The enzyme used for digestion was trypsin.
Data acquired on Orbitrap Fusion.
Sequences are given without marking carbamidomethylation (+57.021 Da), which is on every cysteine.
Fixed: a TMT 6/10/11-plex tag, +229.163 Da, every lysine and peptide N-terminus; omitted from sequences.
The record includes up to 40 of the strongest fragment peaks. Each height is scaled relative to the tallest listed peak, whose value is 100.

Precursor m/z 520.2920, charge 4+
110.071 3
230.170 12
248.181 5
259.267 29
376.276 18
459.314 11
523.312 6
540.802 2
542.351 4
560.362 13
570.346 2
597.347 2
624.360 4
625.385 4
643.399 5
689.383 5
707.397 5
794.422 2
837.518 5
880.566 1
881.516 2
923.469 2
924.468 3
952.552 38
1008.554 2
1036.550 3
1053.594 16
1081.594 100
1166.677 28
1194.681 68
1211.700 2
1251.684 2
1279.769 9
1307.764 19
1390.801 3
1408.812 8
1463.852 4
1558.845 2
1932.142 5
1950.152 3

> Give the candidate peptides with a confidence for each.
YSKDELIM(ox)TM(ox)K
Certainty: near certain, 99%
Not ruled out: none in contention

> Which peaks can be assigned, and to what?
230.170 [whole tag], 376.276 [y1], 459.314 [y2-CH4SO], 523.312 [y2], 560.362 [y3-CH4SO], 624.360 [y3], 707.397 [y4-CH4SO], 837.518 [b3], 952.552 [b4], 1053.594 [a5], 1081.594 [b5], 1166.677 [a6], 1194.681 [b6], 1279.769 [a7], 1307.764 [b7], 1390.801 [b8-CH4SO]

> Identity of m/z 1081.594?
m/z 1081.594 = b5; the first 5 residues (YSKDE), charge 1+.

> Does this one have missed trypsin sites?
Yes; the enzyme missed 1, after K3.

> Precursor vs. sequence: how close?
Calculated m/z: 520.2925; error: -0.9 ppm.

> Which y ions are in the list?
y1, y2 and y3.